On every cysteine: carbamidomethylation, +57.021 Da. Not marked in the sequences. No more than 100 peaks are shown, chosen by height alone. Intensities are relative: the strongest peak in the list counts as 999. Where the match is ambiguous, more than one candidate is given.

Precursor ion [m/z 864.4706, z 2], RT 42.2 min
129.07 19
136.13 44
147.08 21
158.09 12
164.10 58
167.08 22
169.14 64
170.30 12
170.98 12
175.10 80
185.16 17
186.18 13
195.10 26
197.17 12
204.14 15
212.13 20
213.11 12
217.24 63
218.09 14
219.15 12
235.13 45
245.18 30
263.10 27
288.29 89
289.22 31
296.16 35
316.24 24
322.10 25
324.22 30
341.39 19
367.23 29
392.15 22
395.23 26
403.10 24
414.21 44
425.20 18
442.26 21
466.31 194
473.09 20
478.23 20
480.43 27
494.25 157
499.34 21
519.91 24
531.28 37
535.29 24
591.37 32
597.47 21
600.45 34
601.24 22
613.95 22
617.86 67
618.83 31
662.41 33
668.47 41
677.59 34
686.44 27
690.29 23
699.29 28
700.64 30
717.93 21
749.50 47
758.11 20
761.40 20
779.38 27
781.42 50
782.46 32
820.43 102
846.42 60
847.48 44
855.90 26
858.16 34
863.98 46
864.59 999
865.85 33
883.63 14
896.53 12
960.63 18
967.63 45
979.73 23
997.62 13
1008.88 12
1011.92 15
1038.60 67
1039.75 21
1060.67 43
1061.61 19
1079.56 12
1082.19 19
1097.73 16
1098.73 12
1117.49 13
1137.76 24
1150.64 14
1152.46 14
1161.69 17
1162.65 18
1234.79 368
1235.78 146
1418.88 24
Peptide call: VAEGHPVAWIHATALR (0.99)
Elemental formula: C79H122N24O20
Theoretical neutral mass: 1726.9267 Da
Precursor mass error: -0.0 ppm
Matched intensity: 37%
Backbone bonds with an ion: 10 of 15
Taxon: Mycolicibacterium smegmatis
Observed mass: 1726.927 Da
Ions assigned:
158.09: y1-17
175.10: y1
288.29: y2
442.26: y4-18
466.31: a5
494.25: b5
519.91: y9^2
531.28: y5
591.37: b6
617.86: y11^2
662.41: a7
668.47: y6
677.59: y12-18^2
686.44: y12^2
690.29: b7
761.40: b8
781.42: y7
782.46: y7 13C
967.63: y8
1038.60: y9
1039.75: y9 13C
1060.67: b10
1061.61: b10 13C
1137.76: y10
1234.79: y11
1235.78: y11 13C

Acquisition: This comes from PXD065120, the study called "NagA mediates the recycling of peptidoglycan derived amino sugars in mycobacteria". Species: Mycolicibacterium smegmatis. Sample details: material: whole cells; medium: Middlebrook 7H9; time: mid-exponential phase (OD600 0.8); genotype: wild type. Peptides were generated by digestion with trypsin. Which instrument? Orbitrap Fusion. Fragment masses are of low resolution, good to about 0.5 m/z.